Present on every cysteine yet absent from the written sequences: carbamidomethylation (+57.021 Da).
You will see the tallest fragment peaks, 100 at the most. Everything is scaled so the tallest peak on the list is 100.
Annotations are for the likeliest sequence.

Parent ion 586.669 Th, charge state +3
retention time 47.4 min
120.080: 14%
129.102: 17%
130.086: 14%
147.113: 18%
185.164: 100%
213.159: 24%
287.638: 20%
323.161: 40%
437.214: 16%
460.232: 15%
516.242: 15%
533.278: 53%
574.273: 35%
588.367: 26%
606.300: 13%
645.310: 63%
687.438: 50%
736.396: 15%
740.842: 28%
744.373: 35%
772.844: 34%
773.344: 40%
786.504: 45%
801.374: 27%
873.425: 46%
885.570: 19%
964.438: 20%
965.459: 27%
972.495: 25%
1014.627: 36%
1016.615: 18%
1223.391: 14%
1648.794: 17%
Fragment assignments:
mz,ion
645.310,b6
687.438,y6
873.425,b8
786.504,y7
323.161,b6++
1014.627,y9
574.273,b5
744.373,b7
588.367,y5
972.495,b9
287.638,b5++
885.570,y8
147.113,y1
129.102,y1-H2O
437.214,b8++
460.232,b4
130.086,y1-NH3
Assignment: RGVM[+15.9949]NAVEVVVAELKK (very high)
Modifications: oxidation on M4
Chemical formula: C76H136N22O23S
Calculated mass: 1756.9869 Da
Backbone bonds with an ion: 9 of 15
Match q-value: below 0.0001
Source protein: Chaperonin homolog Hsp-60, mitochondrial (hsp-60, P50140)
Residues the ladder does not order: R1-M4, A12-K15

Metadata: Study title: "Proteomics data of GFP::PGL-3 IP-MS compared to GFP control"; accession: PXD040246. Taxonomy: Caenorhabditis elegans. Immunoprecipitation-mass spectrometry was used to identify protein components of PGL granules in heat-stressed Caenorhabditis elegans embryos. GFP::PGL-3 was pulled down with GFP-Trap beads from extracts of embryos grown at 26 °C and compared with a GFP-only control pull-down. The sample: material: embryos; treatment: heat stress (26 °C); extract: GFP-Trap immunoprecipitation. The protein sample was treated with trypsin for digestion. The spectra come from Orbitrap Exploris 480, and fragmentation was by HCD.